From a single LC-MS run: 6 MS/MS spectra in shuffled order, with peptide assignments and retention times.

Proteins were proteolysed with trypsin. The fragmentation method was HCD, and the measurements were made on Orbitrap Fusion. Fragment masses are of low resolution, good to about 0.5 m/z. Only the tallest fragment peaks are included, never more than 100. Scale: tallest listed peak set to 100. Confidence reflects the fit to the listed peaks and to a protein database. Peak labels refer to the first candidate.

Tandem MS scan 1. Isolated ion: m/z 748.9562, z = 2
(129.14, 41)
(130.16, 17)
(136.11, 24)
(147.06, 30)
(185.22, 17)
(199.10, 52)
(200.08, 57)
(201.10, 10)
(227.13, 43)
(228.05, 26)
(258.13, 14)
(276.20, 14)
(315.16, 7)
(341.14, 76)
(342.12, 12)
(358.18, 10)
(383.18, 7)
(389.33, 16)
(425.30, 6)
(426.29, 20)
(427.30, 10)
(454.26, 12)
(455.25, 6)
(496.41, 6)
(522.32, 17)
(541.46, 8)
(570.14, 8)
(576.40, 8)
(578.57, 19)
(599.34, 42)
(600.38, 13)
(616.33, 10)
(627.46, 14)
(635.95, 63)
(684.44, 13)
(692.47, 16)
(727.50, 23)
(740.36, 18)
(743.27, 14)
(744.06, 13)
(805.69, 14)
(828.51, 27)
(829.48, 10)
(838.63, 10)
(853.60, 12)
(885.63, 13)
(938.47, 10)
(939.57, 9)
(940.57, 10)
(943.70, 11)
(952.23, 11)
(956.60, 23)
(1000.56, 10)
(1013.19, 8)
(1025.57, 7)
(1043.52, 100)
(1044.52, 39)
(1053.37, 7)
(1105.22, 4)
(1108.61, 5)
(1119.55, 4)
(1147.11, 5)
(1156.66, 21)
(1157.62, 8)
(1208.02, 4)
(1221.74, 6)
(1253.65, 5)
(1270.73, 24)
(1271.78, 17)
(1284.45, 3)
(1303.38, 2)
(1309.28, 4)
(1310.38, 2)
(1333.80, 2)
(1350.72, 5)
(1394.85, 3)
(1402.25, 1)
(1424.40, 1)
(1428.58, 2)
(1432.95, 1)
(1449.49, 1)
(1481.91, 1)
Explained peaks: 1043.52 y9, 341.14 b3, 635.95 y11++, 199.10 a2, 227.13 b2, 599.34 y5, 129.14 y1-H2O, 1044.52 y9 isotope, 147.06 y1, 828.51 y7, 1270.73 y11, 956.60 y8, 727.50 y6, 1156.66 y10, 426.29 a4, 1271.78 y11 isotope, 522.32 y9++, 389.33 y3, 692.47 y12++, 276.20 y2, 258.13 y2-H2O, 600.38 y5 isotope, 454.26 b4, 938.47 y8-H2O, 829.48 y7 isotope, 1157.62 y10 isotope, 1025.57 y9-H2O, 1221.74 b11, 1253.65 y11-NH3, 1350.72 b12, 1108.61 b10, 1333.80 b12-NH3
ID: LLNISQTKPILEK
Estimated confidence: very strong
RT (min): 37.5

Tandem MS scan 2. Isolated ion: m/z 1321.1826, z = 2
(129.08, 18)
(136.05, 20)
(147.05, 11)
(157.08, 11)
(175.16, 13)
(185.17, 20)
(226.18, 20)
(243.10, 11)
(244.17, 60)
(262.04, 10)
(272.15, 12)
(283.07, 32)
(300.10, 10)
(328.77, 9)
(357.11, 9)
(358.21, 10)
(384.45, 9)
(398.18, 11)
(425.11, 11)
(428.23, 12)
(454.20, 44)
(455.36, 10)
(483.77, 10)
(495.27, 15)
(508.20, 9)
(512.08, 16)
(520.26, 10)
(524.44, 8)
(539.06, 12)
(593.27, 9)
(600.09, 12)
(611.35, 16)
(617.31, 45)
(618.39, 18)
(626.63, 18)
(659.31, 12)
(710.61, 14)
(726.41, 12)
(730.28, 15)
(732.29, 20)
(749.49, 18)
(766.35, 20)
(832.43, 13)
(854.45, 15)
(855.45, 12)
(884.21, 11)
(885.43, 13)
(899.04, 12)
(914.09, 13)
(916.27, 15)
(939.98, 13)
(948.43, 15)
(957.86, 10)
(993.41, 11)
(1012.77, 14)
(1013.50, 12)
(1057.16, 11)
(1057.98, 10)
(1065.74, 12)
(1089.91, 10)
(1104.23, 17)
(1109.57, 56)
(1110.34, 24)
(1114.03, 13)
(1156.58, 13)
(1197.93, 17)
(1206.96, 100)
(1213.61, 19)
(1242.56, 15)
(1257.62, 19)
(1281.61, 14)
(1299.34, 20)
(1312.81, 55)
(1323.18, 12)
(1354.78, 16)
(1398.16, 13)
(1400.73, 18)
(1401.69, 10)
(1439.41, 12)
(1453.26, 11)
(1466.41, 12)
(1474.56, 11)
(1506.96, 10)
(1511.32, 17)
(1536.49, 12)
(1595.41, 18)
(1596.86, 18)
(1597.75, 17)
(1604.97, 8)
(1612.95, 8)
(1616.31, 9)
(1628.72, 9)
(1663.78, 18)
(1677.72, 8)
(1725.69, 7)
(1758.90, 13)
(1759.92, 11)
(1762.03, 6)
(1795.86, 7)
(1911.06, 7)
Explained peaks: 1206.96 y23++, 244.17 y2, 617.31 y5, 454.20 y4, 136.05 imm(Y), 732.29 y6, 226.18 y2-H2O, 1400.73 y12, 129.08 y1-H2O, 618.39 y5 isotope, 512.08 b6, 1354.78 b14, 495.27 b6-NH3, 916.27 y8, 1065.74 y19++, 1013.50 b11, 147.05 y1, 884.21 b10, 1401.69 y12 isotope, 455.36 y4 isotope, 357.11 y3, 1628.72 y14, 1612.95 b16, 1725.69 b17
ID: KTPGGAPSTSEEVLEELALDYPLPK
Estimated confidence: very strong
RT (min): 88.0

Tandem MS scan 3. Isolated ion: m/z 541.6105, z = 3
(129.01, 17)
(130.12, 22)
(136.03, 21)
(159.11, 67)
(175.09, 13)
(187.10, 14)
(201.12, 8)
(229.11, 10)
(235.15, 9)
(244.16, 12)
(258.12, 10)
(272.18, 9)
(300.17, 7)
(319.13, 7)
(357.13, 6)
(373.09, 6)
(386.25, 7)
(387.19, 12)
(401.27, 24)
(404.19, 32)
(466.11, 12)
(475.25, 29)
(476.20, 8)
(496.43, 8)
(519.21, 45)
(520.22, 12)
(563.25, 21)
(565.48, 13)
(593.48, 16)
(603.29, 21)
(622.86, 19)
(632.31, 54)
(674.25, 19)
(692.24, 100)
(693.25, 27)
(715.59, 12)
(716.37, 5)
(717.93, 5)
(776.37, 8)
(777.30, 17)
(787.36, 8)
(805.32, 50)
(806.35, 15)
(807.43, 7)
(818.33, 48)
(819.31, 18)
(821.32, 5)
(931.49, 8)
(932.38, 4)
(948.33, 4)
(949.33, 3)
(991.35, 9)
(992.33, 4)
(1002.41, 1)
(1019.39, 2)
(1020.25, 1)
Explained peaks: 692.24 b6, 159.11 imm(W), 632.31 y5, 805.32 b7, 818.33 y6, 519.21 y4, 404.19 y3, 475.25 b4-NH3, 693.25 b6 isotope, 563.25 b5, 136.03 imm(Y), 819.31 y6 isotope, 806.35 b7 isotope, 520.22 y4 isotope, 387.19 y3-NH3, 466.11 y7++, 258.12 b2, 991.35 b8, 476.20 b4-NH3 isotope, 931.49 y7, 496.43 b8++, 787.36 b7-H2O, 386.25 y3-H2O, 932.38 y7 isotope, 992.33 b8 isotope
ID: TRAYAEIWLDQEK
Estimated confidence: very strong
RT (min): 41.3

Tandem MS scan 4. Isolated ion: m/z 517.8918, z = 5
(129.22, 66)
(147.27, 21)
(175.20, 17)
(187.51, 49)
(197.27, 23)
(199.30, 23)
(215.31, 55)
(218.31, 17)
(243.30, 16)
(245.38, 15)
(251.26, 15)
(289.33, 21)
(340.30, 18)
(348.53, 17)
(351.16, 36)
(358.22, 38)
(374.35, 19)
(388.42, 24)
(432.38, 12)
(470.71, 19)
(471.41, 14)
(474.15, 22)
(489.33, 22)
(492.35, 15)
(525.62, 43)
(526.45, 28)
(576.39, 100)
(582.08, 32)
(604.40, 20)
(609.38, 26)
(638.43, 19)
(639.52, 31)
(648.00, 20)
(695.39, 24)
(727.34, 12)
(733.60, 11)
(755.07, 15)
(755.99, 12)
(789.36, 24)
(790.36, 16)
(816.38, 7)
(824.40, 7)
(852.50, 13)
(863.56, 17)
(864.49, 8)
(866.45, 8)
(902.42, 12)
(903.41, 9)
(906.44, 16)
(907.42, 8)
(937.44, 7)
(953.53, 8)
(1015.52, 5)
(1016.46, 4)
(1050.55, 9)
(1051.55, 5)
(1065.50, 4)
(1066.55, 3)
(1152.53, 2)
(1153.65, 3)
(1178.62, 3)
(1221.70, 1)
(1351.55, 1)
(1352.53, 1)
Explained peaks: 129.22 y1-H2O, 525.62 y5, 358.22 b3, 388.42 y4, 789.36 y14++ or y22+++, 695.39 b13-H2O++, 147.27 y1, 289.33 y3, 648.00 b12++, 638.43 y6, 340.30 b3-H2O, 218.31 y2, 471.41 b4, 852.50 y8, 727.34 b7, 733.60 y7-H2O or b20+++, 1050.55 y10, 953.53 y9, 1051.55 y10 isotope, 1178.62 y11
ID: GYHLAQGNPAREIKPTTILHVAAK
Estimated confidence: very strong
RT (min): 32.5

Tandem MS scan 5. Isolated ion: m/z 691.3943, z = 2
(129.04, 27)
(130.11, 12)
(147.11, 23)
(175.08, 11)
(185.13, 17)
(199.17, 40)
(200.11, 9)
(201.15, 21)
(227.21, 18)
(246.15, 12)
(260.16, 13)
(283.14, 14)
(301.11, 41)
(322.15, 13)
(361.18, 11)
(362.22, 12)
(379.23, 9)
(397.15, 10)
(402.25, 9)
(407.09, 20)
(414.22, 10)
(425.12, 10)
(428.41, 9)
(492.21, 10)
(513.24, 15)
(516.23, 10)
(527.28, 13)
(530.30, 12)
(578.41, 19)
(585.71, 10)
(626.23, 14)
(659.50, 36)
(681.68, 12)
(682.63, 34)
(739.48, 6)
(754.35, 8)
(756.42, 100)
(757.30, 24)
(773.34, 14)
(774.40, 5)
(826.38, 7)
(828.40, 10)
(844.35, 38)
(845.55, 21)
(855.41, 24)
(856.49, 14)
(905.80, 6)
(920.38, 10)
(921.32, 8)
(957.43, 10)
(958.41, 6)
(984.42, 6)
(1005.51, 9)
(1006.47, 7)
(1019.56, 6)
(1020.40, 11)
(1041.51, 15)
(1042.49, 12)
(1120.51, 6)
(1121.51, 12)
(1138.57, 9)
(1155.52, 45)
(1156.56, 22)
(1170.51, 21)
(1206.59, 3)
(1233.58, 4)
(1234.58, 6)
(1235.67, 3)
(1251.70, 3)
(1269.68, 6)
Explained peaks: 756.42 y7, 1155.52 y11, 199.17 a2, 659.50 y6, 682.63 precursor-H2O++, 757.30 y7 isotope, 855.41 y8, 1156.56 y11 isotope, 578.41 y11++, 227.21 b2, 513.24 y5-NH3, 1041.51 y10, 626.23 b6, 856.49 y8 isotope, 527.28 b5, 1042.49 y10 isotope, 530.30 y5, 175.08 y1, 1005.51 b10-NH3, 428.41 y8++, 1138.57 y11-NH3, 1006.47 b10-NH3 isotope, 984.42 y9, 739.48 y7-NH3, 1251.70 y12-NH3
ID: IINGEVPEGLKGR
Estimated confidence: very strong
RT (min): 24.9

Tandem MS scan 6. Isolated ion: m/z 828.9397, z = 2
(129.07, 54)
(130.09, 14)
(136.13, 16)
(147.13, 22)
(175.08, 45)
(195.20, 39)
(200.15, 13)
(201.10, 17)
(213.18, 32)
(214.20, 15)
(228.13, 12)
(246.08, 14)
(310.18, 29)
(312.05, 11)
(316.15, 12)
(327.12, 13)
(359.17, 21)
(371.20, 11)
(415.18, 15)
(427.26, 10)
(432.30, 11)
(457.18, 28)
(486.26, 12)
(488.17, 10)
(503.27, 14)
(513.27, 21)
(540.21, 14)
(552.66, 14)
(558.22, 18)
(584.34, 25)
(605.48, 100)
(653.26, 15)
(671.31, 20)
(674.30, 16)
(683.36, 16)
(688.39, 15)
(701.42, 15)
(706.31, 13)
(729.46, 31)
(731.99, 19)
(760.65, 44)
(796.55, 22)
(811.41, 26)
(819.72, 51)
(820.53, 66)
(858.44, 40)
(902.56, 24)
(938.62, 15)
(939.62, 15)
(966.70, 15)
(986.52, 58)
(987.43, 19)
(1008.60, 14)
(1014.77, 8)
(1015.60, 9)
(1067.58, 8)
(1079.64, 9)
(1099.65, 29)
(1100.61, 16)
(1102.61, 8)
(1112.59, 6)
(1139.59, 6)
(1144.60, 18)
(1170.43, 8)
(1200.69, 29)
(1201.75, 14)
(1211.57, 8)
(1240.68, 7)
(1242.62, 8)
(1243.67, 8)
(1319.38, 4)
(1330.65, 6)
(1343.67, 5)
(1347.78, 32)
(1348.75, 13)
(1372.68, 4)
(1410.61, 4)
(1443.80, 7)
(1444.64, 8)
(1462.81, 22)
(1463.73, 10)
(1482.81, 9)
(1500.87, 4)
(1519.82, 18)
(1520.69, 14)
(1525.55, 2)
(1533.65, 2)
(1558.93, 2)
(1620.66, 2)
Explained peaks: 986.52 y8, 819.72 precursor-H2O++, 175.08 y1, 760.65 y13++, 858.44 y7, 195.20 b2, 1347.78 y11, 729.46 y6, 310.18 b3, 1200.69 y10, 1099.65 y9, 457.18 b4, 1462.81 y12, 513.27 y4-NH3, 671.31 b6, 731.99 y12++, 987.43 y8 isotope, 1519.82 y13, 558.22 b5, 674.30 y11++, 1100.61 y9 isotope, 653.26 b6-H2O, 540.21 b5-H2O, 1201.75 y10 isotope, 1520.69 y13 isotope, 1348.75 y11 isotope, 1463.73 y12 isotope, 1482.81 b13, 1444.64 y12-H2O, 1240.68 b11, 1330.65 y11-NH3
ID: HGDFTIKEAQLLER
Estimated confidence: very strong
RT (min): 35.3